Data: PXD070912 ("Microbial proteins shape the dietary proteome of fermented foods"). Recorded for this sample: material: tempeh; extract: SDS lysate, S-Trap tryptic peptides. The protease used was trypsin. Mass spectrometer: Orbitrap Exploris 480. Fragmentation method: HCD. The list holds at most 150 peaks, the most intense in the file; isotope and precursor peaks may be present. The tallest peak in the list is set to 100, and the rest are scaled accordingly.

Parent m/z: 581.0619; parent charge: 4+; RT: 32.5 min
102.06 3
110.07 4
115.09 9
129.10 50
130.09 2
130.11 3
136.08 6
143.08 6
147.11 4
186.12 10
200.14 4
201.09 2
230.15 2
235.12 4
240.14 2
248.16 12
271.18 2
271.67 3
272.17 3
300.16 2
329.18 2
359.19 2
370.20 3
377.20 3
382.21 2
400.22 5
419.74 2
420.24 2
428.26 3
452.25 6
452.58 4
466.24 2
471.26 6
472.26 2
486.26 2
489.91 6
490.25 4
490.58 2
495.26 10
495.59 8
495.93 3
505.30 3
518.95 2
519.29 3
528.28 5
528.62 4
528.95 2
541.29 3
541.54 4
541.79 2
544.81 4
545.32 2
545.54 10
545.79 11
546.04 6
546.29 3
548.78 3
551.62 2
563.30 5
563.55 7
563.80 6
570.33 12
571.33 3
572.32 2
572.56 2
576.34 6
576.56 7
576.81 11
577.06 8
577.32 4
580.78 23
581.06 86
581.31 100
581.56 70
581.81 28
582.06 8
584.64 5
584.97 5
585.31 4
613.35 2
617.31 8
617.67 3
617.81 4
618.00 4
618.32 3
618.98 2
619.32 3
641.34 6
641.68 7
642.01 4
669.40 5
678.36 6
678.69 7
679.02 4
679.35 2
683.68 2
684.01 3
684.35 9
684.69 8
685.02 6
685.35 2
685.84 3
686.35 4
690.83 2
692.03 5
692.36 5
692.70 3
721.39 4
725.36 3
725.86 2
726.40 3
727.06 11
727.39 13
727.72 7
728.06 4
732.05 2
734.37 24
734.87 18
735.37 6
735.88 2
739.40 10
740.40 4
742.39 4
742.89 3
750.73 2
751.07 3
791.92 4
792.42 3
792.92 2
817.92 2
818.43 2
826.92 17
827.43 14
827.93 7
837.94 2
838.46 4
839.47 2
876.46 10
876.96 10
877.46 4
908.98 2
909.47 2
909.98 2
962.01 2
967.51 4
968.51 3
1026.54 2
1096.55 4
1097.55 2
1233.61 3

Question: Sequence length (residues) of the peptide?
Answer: The peptide is 21 residues long.

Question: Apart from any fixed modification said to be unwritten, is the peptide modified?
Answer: Negative.

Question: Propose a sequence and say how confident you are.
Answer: AAKEAVVGKPHHEEVYAKETK
Confidence: secure

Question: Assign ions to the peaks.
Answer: imm(E) (102.06), imm(H) (110.07), a2 (115.09), y1-H2O (129.10), y1-NH3 (130.09), y1-H2O iso1 (130.11), imm(Y) (136.08), b2 (143.08), y1 (147.11), int GK (186.12), int AK (200.14), int EA (201.09), y2-H2O (230.15), int PH (235.12), y2 (248.16), b3 (271.18), int EAV (300.16), int AKE (329.18), y3-H2O (359.19), y6(2+) (370.20), y3 (377.20), b4-H2O (382.21), b4 (400.22), y7(2+) (419.74), int GKPH (420.24), b13(3+) (452.25), b13(3+) iso1 (452.58), b5 (471.26), b5 iso1 (472.26), y12(3+) (489.91), y12(3+) iso1 (490.25), y12(3+) iso2 (490.58), b14(3+) (495.26), b14(3+) iso1 (495.59), b14(3+) iso2 (495.93), y4 (505.30), b15(3+) (528.28), b15(3+) iso1 (528.62), b15(3+) iso2 (528.95), b11(2+) (544.81), b11(2+) iso1 (545.32), y19(4+) (545.54), y19(4+) iso1 (545.79), y19(4+) iso2 (546.04), y19(4+) iso3 (546.29), y9(2+) (548.78), y14(3+) (551.62), y20(4+) (563.30), y20(4+) iso1 (563.55), y20(4+) iso2 (563.80), b6 (570.33), b6 iso1 (571.33), y5 (576.34), p-H2O(4+) (576.56), p-NH3(4+) (576.81), p-NH3(4+) iso1 (577.06), p(4+) (581.06), p(4+) iso1 (581.31), p(4+) iso2 (581.56), p(4+) iso3 (581.81), y15(3+) (584.64), y15(3+) iso1 (584.97), y15(3+) iso2 (585.31), b12(2+) (613.35), y10(2+) (617.31), y16(3+) (617.67), y10(2+) iso1 (617.81), y16(3+) iso1 (618.00), y17(3+) (641.34), y17(3+) iso1 (641.68), y17(3+) iso2 (642.01), b7 (669.40), y18(3+) (684.35), y18(3+) iso1 (684.69), y18(3+) iso2 (685.02), y18(3+) iso3 (685.35), y11(2+) (685.84), b19(3+) (692.03), b19(3+) iso1 (692.36), b19(3+) iso2 (692.70), y6-H2O (721.39), y12-H2O(2+) (725.36), y12-H2O(2+) iso1 (725.86), y19(3+) (727.06), y19(3+) iso1 (727.39), y19(3+) iso2 (727.72), y19(3+) iso3 (728.06), y12(2+) (734.37), y12(2+) iso1 (734.87), y12(2+) iso2 (735.37), y12(2+) iso3 (735.88), y6 (739.40), y6 iso1 (740.40), b14(2+) (742.39), b14(2+) iso1 (742.89), y20(3+) (750.73), y20(3+) iso1 (751.07), b15(2+) (791.92), b15(2+) iso1 (792.42), b15(2+) iso2 (792.92), y14-H2O(2+) (817.92), y14-H2O(2+) iso1 (818.43), y14(2+) (826.92), y14(2+) iso1 (827.43), y14(2+) iso2 (827.93), y7 (838.46), y15(2+) (876.46), y15(2+) iso1 (876.96), y15(2+) iso2 (877.46), b17(2+) (908.98), y8 (967.51), y8 iso1 (968.51), y9 (1096.55), y9 iso1 (1097.55), y10 (1233.61)